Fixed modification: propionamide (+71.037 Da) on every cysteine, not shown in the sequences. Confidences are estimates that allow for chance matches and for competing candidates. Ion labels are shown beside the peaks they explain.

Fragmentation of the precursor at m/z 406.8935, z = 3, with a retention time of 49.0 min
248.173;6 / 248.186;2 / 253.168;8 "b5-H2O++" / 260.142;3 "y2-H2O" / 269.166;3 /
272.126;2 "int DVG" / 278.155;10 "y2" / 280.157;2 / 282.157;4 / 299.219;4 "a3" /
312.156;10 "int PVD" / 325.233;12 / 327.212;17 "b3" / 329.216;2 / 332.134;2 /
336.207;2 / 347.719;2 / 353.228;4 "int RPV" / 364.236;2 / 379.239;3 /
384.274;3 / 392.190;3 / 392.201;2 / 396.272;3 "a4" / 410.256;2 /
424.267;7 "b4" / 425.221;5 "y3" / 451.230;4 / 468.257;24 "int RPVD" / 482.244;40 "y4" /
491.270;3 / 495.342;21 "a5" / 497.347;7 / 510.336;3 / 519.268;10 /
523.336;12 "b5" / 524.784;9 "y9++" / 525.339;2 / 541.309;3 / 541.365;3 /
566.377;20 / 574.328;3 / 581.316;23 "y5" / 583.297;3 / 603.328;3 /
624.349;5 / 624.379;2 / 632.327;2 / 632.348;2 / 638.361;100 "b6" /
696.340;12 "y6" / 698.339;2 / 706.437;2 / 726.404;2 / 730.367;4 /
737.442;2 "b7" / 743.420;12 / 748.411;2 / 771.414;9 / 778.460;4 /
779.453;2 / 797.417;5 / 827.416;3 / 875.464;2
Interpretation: GLRPVDVGFMK
Confidence: 0.99
Formula: C55H91N15O14S | Precursor error: -0.3 ppm | Source protein: Septin-5 (SEPTIN5, Q99719) | Order not fixed by the main ion series: G1-L2, M10-K11

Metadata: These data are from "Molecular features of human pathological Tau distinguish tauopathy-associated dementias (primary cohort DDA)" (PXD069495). The specimen is from Homo sapiens. Sample details: material: cerebral cortex; clinical group: chronic traumatic encephalopathy; extract: sarkosyl-insoluble fraction. Proteolysis: trypsin. The mass spectrometer used for acquisition was timsTOF Pro.